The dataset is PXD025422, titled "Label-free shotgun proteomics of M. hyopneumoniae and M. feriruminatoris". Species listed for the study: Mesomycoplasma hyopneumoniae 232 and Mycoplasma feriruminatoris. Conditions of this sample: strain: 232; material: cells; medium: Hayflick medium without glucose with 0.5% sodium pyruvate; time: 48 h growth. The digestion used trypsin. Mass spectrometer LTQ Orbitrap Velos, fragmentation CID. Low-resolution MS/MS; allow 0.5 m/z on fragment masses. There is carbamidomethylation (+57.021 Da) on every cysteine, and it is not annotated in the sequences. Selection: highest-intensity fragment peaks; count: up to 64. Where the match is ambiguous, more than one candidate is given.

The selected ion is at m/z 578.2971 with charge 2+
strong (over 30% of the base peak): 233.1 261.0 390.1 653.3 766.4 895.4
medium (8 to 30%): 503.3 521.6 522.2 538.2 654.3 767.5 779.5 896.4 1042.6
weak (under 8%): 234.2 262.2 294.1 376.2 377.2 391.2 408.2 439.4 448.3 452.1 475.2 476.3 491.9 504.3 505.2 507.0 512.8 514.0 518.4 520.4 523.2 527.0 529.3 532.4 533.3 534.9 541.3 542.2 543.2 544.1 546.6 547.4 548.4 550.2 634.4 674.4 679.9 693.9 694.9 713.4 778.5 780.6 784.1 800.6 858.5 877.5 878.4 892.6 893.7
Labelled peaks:
- y2, 294.1
- y3, 408.2
- y4, 522.2
- y5, 653.3
- y6, 766.4
- y7, 895.4
- y8, 1042.6
- y8++, 521.6
- b2, 261.0
- b3, 390.1
- b4, 503.3
- b5, 634.4
- y7-H2O, 877.5
- y7-NH3, 878.4
- a2, 233.1
- b4 isotope, 504.3
- y4 isotope, 523.2
- y5 isotope, 654.3
- y6 isotope, 767.5
- y7 isotope, 896.4
Proposed peptide: LFEIMNNFK
Posterior probability: 0.99
Other candidates: none
Theoretical neutral mass: 1154.5794 Da
Precursor error: +0.2 ppm
Intensity explained: 70%
Cleavages seen: 7 of 8
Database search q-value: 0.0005
From protein: Oligopeptide transport system permease protein (oppF, Q600F7)
Location: 365-373
Order not shown by the fragments: F8-K9